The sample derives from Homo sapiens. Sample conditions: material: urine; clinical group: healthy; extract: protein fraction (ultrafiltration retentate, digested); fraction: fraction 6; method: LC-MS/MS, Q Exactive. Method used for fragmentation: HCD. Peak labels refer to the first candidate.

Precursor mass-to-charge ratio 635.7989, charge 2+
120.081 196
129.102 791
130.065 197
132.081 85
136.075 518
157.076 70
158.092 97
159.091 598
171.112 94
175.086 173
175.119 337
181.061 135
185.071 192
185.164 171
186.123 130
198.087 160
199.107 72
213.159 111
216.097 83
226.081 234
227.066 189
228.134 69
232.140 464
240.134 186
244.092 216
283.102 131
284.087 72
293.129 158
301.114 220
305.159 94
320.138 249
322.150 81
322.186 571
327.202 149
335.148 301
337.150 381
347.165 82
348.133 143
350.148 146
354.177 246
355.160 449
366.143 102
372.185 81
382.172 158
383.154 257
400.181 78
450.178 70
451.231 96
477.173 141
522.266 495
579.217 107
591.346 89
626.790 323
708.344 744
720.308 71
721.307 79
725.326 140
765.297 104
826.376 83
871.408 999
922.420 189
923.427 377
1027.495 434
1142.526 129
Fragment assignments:
  120.081 Imm-F
  136.075 Imm-Y
  158.092 y1-NH3
  159.091 Imm-W
  175.119 y1
  216.097 a2
  226.081 b2-H2O
  227.066 b2-NH3
  244.092 b2
  283.102 b3-H2O
  284.087 b3-NH3
  301.114 b3
  305.159 y2-NH3
  322.186 y2
  350.148 internal YW
  372.185 a4
  382.172 b4-H2O
  383.154 b4-NH3
  400.181 b4
  451.231 y3
  522.266 y4
  626.790 p-H2O^2+
  708.344 y5
  871.408 y6
  1027.495 y8
  1142.526 y9
Possible sequences:
- QDGVYWAEFR (0.99)
Elemental formula: C59H79N15O17; Error: +4.3 ppm; Precursor neutral mass: 1269.583 Da; Stretches of unproven order: none